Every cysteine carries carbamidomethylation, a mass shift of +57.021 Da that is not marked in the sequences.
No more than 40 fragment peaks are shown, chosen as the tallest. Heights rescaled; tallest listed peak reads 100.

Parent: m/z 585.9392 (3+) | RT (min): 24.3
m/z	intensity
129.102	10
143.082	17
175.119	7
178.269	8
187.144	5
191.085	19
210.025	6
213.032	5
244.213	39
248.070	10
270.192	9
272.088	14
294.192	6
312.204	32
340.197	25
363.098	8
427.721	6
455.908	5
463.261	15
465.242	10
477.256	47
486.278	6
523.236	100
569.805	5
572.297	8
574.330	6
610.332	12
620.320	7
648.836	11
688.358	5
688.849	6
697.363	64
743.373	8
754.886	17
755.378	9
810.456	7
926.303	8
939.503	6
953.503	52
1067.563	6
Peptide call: SCDPGTAQEHVQAVTR, very high, 99%
PTMs: only the fixed ones | Formula: C70H114N24O27S | Calculated monoisotopic mass: 1754.8006 Da | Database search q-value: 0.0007 | Protein: V-type proton ATPase subunit B, kidney isoform (Atp6v1b1, Q91YH6) | Organism: Mus musculus | Observed mass: 1754.796 Da | Order not shown by the fragments: S1-C2, H10-V11, Q12-T15
Assignments:
175.119: y1
248.070: b2
363.098: b3
465.242: y13³⁺
569.805: y10²⁺
574.330: y5
620.320: y11²⁺
648.836: y12²⁺
688.358: y13-H2O²⁺
688.849: y13-NH3²⁺
697.363: y13²⁺
754.886: y14²⁺
810.456: y7
939.503: y8
1067.563: y9

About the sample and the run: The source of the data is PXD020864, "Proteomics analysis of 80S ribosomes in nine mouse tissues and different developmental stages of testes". The origin of the sample is Mus musculus. Conditions of this sample: material: kidney; time: adult; extract: 80S ribosome (monosome) proteins. The proteins underwent trypsin digestion. Peptides were fragmented with HCD and the spectra were recorded on Orbitrap Fusion Lumos.